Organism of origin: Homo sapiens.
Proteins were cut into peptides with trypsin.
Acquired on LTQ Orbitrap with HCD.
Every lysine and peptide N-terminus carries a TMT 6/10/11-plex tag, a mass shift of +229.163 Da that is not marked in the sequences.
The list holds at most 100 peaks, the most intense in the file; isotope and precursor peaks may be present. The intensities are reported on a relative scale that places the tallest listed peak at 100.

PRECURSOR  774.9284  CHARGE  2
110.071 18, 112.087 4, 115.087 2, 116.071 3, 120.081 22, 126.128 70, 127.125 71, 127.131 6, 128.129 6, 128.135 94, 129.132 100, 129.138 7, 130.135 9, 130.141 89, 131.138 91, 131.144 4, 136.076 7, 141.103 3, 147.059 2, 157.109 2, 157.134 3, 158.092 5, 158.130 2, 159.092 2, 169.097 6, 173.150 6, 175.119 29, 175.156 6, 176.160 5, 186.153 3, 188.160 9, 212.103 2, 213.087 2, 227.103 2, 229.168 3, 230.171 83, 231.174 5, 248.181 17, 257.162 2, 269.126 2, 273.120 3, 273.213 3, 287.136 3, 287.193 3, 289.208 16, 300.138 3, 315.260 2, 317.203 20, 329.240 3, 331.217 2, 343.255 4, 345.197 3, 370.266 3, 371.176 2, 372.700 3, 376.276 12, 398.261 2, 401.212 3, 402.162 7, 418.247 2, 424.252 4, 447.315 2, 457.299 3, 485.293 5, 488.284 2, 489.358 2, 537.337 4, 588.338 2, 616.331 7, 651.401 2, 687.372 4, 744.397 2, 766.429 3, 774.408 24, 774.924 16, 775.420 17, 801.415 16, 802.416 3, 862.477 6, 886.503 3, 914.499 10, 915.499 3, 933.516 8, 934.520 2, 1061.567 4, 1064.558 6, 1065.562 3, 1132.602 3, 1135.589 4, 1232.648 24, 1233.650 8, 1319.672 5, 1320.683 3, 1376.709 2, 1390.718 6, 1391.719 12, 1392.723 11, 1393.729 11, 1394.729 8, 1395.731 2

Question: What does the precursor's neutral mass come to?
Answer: The m/z less the proton mass (1.00728), all multiplied by 2, is 1547.842 Da.

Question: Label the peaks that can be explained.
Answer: 175.119 [y1] | 488.284 [y4] | 862.477 [y8] | 933.516 [y9] | 1064.558 [y10] | 1135.589 [y11] | 1232.648 [y12] | 317.203 [b1] | 485.293 [b3] | 616.331 [b4] | 687.372 [b5] | 744.397 [b6] | 801.415 [b7] | 914.499 [b8] | 1061.567 [b9] | 1132.602 [b10] | 157.109 [y1-H2O] | 158.092 [y1-NH3] | 287.136 [y2-NH3] | 289.208 [a1] | 457.299 [a3] | 588.338 [a4] | 886.503 [a8] | 774.924 [precursor++] | 300.138 [internal PAM] | 371.176 [internal PAMA] | 112.087 [imm R-NH3] | 120.081 [imm F] | 230.171 [intact tag] | 126.128 [reporter] | 127.125 [reporter] | 127.131 [reporter] | 128.129 [reporter] | 128.135 [reporter] | 129.132 [reporter] | 129.138 [reporter] | 130.135 [reporter] | 130.141 [reporter] | 131.138 [reporter] | 131.144 [reporter] | 231.174 [intact tag isotope] | 775.420 [precursor++ isotope] | 802.416 [b7 isotope] | 915.499 [b8 isotope] | 934.520 [y9 isotope] | 1065.562 [y10 isotope] | 1233.650 [y12 isotope]

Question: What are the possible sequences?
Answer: SPAMAGGLFAIER, secure

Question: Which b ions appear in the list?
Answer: b1, b3, b4, b5, b6, b7, b8, b9 and b10.

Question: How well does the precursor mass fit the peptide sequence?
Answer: The expected m/z is 774.9239, making the error +5.8 ppm.

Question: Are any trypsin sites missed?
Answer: There are none.